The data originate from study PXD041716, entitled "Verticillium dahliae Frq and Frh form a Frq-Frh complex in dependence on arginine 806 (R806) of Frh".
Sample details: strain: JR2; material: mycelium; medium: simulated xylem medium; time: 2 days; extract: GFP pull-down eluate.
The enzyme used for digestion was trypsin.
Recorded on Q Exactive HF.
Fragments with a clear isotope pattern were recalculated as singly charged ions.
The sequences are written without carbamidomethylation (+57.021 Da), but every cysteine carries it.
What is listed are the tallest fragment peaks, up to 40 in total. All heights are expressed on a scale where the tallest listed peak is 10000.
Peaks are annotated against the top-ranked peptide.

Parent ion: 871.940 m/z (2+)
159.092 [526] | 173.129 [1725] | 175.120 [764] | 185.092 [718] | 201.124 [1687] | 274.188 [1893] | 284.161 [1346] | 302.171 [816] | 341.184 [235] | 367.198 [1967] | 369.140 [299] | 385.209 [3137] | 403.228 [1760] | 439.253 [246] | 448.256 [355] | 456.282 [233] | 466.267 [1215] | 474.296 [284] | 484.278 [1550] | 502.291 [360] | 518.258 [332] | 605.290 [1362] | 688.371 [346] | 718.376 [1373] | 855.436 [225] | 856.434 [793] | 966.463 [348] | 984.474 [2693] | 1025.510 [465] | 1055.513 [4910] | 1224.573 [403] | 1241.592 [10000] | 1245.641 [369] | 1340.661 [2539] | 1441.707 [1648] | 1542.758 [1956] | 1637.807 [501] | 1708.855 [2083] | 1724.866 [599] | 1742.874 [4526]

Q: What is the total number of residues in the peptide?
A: 15 amino acid residues.

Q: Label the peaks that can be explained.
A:
175.120 → y1 +R
274.188 → y2 +V
403.228 → y3 +E
518.258 → y4 +D
605.290 → y5 +S
718.376 → y6 +L
855.436 → y7 +H
984.474 → y8 +E
1055.513 → y9 +A
1241.592 → y10 +W
1441.707 → y12 +TV
1542.758 → y13 +T
201.124 → b2 +SL
302.171 → b3 +T
502.291 → b5 +TV
688.371 → b6 +W
1025.510 → b9 +AEH
1340.661 → b12 +LSD
966.463 → y8-H2O
1224.573 → y10-NH3
284.161 → b3-H2O
385.209 → b4-H2O
484.278 → b5-H2O
173.129 → a2
474.296 → a5
1742.874 → prec
159.092 → immonium W

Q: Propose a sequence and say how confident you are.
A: SLTTVWAEHLSDEVR, 0.99

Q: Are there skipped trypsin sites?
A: Count: 0.

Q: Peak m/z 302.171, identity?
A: Peak m/z 302.171 -> b3: the first 3 residues (SLT), charge 1+.

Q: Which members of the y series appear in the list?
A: y1, y2, y3, y4, y5, y6, y7, y8, y9, y10, y12 and y13.